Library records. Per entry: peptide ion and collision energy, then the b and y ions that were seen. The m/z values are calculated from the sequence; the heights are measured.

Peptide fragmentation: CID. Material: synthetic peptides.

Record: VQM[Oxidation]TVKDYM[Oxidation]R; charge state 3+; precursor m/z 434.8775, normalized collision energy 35
175.1190 0.01 = y1
228.1343 0.15 = b2
322.1544 0.02 = y2
364.6734 0.09 = y5++
375.1697 0.03 = b3
409.7075 0.05 = b7++
414.2076 0.88 = y6++
464.7315 0.13 = y7++
476.2173 0.01 = b4
485.2177 0.05 = y3
491.2391 0.02 = b8++
538.2492 0.90 = y8++
575.2858 0.02 = b5
600.2446 0.07 = y4
602.2784 1.00 = y9++
728.3396 0.03 = y5

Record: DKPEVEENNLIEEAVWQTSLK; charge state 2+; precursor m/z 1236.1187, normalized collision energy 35
448.2766 0.09 = y4
470.2245 0.03 = b4
569.2930 0.05 = b5
576.3351 0.12 = y5
584.7776 0.05 = b10++
698.3356 0.07 = b6
762.4145 0.54 = y6
827.3781 0.07 = b7
861.4828 0.21 = y7
887.4545 0.01 = y15++
932.5200 0.29 = y8
941.4211 0.06 = b8
948.4547 0.01 = b16++
1001.5100 0.03 = y17++
1012.4840 0.03 = b17++
1055.4640 0.08 = b9
1061.5626 0.27 = y9
1063.0078 0.11 = b18++
1066.0314 0.03 = y18++
1106.5238 0.09 = b19++
1114.5577 0.98 = y19++
1163.0659 0.06 = b20++
1168.5481 0.18 = b10
1178.6052 1.00 = y20++
1190.6052 0.71 = y10
1281.6321 0.23 = b11
1303.6892 0.40 = y11
1410.6747 0.14 = b12
1416.7733 0.18 = y12
1530.8163 0.15 = y13
1539.7173 0.13 = b13
1610.7544 0.13 = b14
1644.8591 0.23 = y14
1709.8229 0.34 = b15
1773.9017 0.18 = y15
1895.9021 0.12 = b16
1902.9443 0.24 = y16

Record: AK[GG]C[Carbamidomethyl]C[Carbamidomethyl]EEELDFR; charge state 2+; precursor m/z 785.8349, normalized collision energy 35
314.1823 0.15 = b2
322.1874 0.84 = y2
437.2143 0.36 = y3
469.2167 0.01 = y7++
474.2129 0.15 = b3
550.2984 0.22 = y4
625.2448 0.01 = b9++
629.2474 0.07 = y9++
634.2436 0.04 = b4
679.3409 0.23 = y5
750.3163 0.20 = y10++
763.2862 0.13 = b5
808.3835 0.19 = y6
892.3287 0.11 = b6
937.4261 0.16 = y7
1021.3713 0.14 = b7
1097.4568 0.35 = y8
1134.4554 0.26 = b8
1249.4824 0.53 = b9
1257.4874 1.00 = y9
1396.5508 0.10 = b10

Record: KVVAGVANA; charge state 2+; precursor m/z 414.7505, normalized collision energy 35
199.6417 0.02 = b4++
204.0979 0.19 = y2
228.1707 0.06 = b2
275.1350 0.47 = y3
277.6867 0.02 = b6++
313.2052 0.09 = b7++
327.2391 0.68 = b3
370.2267 0.65 = b8++
374.2034 0.10 = y4
398.2762 0.31 = b4
431.2249 0.13 = y5
455.2976 0.13 = b5
502.2620 0.50 = y6
554.3661 1.00 = b6
601.3304 0.07 = y7
625.4032 0.45 = b7
700.3988 0.01 = y8
739.4461 0.22 = b8

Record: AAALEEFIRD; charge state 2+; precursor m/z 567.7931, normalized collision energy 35
214.1186 0.04 = b3
290.1459 0.18 = y2
327.2027 0.06 = b4
403.2299 0.08 = y3
404.6954 0.01 = y6++
456.2453 0.07 = b5
461.2375 0.02 = y7++
496.7560 0.11 = y8++
501.2744 1.00 = b9++
532.2745 0.03 = y9++
550.2984 0.22 = y4
585.2878 0.04 = b6
679.3409 0.14 = y5
732.3563 0.07 = b7
808.3835 0.21 = y6
845.4404 0.17 = b8
921.4677 0.06 = y7
992.5048 0.04 = y8
1001.5414 0.02 = b9

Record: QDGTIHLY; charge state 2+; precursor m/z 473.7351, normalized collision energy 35
182.0812 0.56 = y1
244.0928 0.15 = b2
295.1652 0.47 = y2
301.1143 0.06 = b3
326.6561 0.06 = b6++
352.1923 0.12 = y6++
383.1981 0.29 = b7++
402.1619 0.12 = b4
409.7058 0.06 = y7++
432.2242 1.00 = y3
515.2460 0.03 = b5
545.3082 0.97 = y4
646.3559 0.12 = y5
652.3049 0.35 = b6
703.3774 0.41 = y6
765.3890 0.24 = b7
818.4043 0.06 = y7

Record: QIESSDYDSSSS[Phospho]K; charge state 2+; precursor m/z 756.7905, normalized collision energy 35
242.1499 0.04 = b2
314.1112 0.04 = y2
345.6207 0.01 = y6++
371.1925 0.04 = b3
401.1432 0.06 = y3
427.1524 0.01 = y7++
458.2245 0.02 = b4
484.6659 0.02 = y8++
488.1752 0.14 = y4
528.1819 0.05 = y9++
545.2566 0.01 = b5
571.6979 0.06 = y10++
575.2073 0.27 = y5
636.2192 0.11 = y11++
660.2835 0.06 = b6
690.2342 1.00 = y6
692.7612 0.63 = y12++
823.3469 0.03 = b7
853.2975 0.20 = y7
938.3738 0.04 = b8
968.3245 0.25 = y8
1025.4058 0.01 = b9
1055.3564 0.22 = y9
1142.3885 0.34 = y10
1199.4698 0.01 = b11
1271.4312 0.10 = y11

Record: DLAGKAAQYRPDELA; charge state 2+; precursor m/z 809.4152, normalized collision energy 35
300.1554 0.06 = b3
357.1768 0.07 = b4
459.7376 0.01 = b9++
485.2718 0.09 = b5
496.2458 0.01 = y8++
537.7881 0.04 = b10++
544.2613 0.16 = y5
556.3090 0.20 = b6
586.3146 0.07 = b11++
627.3461 0.11 = b7
631.3304 0.15 = y11++
643.8280 0.63 = b12++
659.8411 0.33 = y12++
695.3597 0.43 = y13++
700.3624 0.33 = y6
708.3493 0.38 = b13++
751.9017 0.63 = y14++
755.4046 0.18 = b8
764.8914 0.54 = b14++
863.4258 0.36 = y7
918.4680 0.10 = b9
991.4843 0.33 = y8
1062.5215 0.68 = y9
1074.5691 0.31 = b10
1133.5586 1.00 = y10
1261.6536 0.05 = y11
1286.6488 0.03 = b12
1318.6750 0.12 = y12
1389.7122 0.05 = y13